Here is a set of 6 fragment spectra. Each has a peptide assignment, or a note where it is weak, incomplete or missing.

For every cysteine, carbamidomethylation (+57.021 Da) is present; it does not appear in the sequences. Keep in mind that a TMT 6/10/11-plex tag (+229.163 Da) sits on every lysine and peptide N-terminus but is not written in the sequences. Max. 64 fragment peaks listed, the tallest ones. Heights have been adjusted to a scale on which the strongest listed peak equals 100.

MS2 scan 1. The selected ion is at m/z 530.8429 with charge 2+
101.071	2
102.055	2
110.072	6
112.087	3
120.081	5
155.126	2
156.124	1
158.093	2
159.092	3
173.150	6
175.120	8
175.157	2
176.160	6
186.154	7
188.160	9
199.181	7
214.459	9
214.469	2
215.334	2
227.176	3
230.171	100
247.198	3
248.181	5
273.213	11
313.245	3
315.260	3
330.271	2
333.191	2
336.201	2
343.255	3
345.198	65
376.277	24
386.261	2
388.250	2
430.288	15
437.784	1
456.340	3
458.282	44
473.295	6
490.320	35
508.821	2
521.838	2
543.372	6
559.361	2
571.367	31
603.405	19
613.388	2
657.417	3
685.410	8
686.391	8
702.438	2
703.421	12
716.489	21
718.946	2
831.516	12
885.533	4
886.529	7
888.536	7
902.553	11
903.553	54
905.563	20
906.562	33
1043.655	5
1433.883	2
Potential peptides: no confident match

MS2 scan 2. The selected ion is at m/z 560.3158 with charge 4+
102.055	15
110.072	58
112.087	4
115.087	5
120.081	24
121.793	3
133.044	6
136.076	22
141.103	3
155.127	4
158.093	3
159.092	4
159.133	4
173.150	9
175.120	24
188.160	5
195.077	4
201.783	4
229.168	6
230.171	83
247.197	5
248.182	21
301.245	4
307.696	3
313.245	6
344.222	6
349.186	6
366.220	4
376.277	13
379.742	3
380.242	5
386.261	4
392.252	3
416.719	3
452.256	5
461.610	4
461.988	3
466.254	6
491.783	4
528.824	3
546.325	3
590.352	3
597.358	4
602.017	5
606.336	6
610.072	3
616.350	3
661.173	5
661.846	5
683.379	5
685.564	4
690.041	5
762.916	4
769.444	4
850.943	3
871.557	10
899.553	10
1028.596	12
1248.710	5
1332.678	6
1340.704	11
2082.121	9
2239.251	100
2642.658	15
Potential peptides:
- RVETALESCGLKFNR, probable
PTMs: only the fixed ones
Molecular formula: C91[13C]8H166N26[15N]2O28S
Intensity explained: 33%
What each peak is: 175.12 -> y1 | 307.70 -> b3++ | 899.55 -> b6 | 1028.60 -> b7 | 1332.68 -> b10 | 158.09 -> y1-NH3 | 661.85 -> y9-NH3++ | 597.36 -> b3-NH3 | 769.44 -> b5-NH3 | 871.56 -> a6 | 102.06 -> imm(E) | 112.09 -> imm(R-NH3) | 120.08 -> imm(F) | 133.04 -> imm(C(cam)) | 230.17 -> whole tag

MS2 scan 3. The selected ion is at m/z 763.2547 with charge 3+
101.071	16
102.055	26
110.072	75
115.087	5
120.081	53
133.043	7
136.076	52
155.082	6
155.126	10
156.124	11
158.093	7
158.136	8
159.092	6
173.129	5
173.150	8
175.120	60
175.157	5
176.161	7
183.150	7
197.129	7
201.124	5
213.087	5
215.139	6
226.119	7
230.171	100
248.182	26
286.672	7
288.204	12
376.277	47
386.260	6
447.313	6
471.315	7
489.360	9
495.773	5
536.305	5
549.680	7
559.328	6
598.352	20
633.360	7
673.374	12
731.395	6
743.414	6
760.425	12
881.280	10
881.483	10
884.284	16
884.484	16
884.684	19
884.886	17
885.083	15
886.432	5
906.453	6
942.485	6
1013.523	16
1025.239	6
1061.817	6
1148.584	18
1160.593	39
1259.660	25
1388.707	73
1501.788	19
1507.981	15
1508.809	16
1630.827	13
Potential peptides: unassigned

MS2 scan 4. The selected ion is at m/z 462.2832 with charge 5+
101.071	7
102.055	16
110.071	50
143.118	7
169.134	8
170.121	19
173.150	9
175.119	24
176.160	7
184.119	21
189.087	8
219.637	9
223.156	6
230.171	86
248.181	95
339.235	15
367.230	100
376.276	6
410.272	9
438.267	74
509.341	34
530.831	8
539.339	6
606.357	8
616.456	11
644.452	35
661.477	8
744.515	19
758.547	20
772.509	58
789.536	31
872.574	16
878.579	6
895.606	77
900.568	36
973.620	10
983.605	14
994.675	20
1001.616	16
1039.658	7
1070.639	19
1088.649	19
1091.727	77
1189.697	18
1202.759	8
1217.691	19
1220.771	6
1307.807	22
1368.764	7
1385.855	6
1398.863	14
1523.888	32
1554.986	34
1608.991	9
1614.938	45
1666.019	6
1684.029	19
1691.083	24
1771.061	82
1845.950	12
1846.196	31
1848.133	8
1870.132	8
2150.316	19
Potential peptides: not identified

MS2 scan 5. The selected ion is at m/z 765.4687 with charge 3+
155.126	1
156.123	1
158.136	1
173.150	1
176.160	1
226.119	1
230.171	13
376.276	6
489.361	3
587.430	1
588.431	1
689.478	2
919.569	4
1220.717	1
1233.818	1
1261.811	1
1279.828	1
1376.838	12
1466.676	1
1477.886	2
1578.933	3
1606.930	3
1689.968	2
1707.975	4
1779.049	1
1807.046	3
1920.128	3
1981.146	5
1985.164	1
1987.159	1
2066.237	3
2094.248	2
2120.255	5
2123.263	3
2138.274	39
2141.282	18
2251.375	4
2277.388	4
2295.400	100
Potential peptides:
- KEQANPHSVSRLIK, likely
What each peak is: 376.28 -> y1 | 489.36 -> y2 | 1578.93 -> y12 | 1707.98 -> y13 | 587.43 -> b1 | 1689.97 -> y13-H2O | 230.17 -> whole tag

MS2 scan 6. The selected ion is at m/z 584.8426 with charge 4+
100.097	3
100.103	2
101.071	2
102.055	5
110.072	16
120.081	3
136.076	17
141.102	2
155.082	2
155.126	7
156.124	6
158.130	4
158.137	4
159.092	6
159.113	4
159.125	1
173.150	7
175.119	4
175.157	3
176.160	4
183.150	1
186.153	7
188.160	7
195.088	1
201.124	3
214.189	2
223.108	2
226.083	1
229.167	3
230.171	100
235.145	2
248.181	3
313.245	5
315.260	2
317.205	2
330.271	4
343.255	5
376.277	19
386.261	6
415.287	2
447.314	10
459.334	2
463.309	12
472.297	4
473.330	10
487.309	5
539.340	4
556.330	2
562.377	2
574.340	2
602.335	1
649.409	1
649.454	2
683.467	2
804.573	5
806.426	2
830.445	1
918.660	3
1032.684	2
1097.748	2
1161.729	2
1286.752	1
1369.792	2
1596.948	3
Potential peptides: no confident match

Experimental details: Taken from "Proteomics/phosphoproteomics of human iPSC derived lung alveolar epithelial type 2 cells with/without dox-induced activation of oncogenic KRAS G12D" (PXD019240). Derived from Homo sapiens. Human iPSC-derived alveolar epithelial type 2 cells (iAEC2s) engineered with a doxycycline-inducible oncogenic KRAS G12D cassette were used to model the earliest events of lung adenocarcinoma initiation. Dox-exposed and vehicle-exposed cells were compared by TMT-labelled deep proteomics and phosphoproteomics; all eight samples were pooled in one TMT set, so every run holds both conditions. Proteins were cut into peptides with trypsin. The spectra were recorded on Q Exactive HF-X. Fragment peaks have been charge-reduced to 1+ wherever their charge could be determined.